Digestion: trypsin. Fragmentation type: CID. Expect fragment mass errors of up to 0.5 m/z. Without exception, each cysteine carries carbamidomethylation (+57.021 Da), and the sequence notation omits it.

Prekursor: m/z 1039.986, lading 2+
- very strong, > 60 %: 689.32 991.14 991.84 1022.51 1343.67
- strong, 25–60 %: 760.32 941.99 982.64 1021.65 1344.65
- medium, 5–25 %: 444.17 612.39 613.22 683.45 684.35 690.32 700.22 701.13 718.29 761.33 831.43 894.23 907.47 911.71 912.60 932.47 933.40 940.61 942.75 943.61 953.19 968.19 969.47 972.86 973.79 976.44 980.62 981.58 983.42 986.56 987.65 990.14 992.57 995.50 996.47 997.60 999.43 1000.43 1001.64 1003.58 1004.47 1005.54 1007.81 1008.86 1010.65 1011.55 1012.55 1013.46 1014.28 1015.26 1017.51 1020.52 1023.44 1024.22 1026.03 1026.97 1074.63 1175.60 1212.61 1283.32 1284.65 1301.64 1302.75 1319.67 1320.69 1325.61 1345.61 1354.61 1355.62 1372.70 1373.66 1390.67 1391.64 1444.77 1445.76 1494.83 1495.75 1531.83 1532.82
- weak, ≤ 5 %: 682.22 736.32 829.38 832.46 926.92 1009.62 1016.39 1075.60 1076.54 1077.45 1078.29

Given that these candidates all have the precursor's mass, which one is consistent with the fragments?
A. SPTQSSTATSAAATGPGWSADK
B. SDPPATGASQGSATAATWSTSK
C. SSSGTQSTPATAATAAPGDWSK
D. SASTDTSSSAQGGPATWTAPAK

Answer: C
b and y ions matched to peaks: 5 for A, 4 for B, 17 for C and 4 for D.

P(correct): 99%
Peak labels: 689.32 (y6) | 760.32 (y7) | 831.43 (y8) | 932.47 (y9) | 1003.58 (y10) | 1074.63 (y11) | 1175.60 (y12) | 1343.67 (y14) | 1444.77 (y15) | 1531.83 (y16) | 996.47 (y21++) | 736.32 (b8) | 1076.54 (b12) | 1319.67 (b15) | 1390.67 (b16) | 1325.61 (y14-H2O) | 718.29 (b8-H2O) | 1301.64 (b15-H2O) | 1372.70 (b16-H2O) | 690.32 (y6 isotope) | 761.33 (y7 isotope) | 832.46 (y8 isotope) | 933.40 (y9 isotope) | 1075.60 (y11 isotope) | 1302.75 (b15-H2O isotope) | 1320.69 (b15 isotope) | 1344.65 (y14 isotope) | 1391.64 (b16 isotope) | 1445.76 (y15 isotope) | 1532.82 (y16 isotope)